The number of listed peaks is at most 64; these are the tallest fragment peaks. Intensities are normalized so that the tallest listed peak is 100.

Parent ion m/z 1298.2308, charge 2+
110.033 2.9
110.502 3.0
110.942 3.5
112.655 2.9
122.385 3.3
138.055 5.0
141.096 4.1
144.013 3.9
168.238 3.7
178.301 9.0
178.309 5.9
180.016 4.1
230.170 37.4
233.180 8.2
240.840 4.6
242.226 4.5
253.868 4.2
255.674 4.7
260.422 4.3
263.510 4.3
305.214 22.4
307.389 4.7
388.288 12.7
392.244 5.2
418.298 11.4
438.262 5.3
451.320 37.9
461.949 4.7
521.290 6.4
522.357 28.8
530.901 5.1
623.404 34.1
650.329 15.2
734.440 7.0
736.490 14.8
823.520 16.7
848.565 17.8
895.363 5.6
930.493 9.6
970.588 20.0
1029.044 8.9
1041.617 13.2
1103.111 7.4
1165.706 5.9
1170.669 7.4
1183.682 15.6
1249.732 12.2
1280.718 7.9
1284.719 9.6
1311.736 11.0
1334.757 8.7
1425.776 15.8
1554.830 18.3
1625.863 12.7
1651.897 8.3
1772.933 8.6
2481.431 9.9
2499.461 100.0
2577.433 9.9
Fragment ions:
| m/z | ion |
|---|---|
| 451.320 | y1 |
| 522.357 | y2 |
| 623.404 | y3 |
| 736.490 | y4 |
| 823.520 | y5 |
| 970.588 | y6 |
| 1041.617 | y7 |
| 1170.669 | y8 |
| 1284.719 | y9 |
| 392.244 | b1 |
| 521.290 | b2 |
| 650.329 | b3 |
| 1183.682 | b5 |
| 1311.736 | b6 |
| 1425.776 | b7 |
| 1554.830 | b8 |
| 1625.863 | b9 |
| 1772.933 | b10 |
| 930.493 | b11 2+ |
| 1029.044 | b13-NH3 2+ |
| 305.214 | tag ion |
Peptide matches:
1. [TMTpro]-SEETK[TMTpro]QNEAFSLTAK[TMTpro]	confident
Molecular formula: C95[13C]21H190N22[15N]6O37; Calculated monoisotopic mass: 2594.4373 Da; Precursor mass error: +3.7 ppm; Cleavages seen: 13 of 14; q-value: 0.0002; Protein's organism: Mus musculus; Neutral mass: 2594.447 Da

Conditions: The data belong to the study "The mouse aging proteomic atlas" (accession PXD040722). The sample material stems from Mus musculus. Sample conditions: strain: C57BL/6J; genotype: wild type; mixed in run: ages 6, 15, 24 and 30 months. The protease used was trypsin. The instrument used was Orbitrap Fusion Lumos.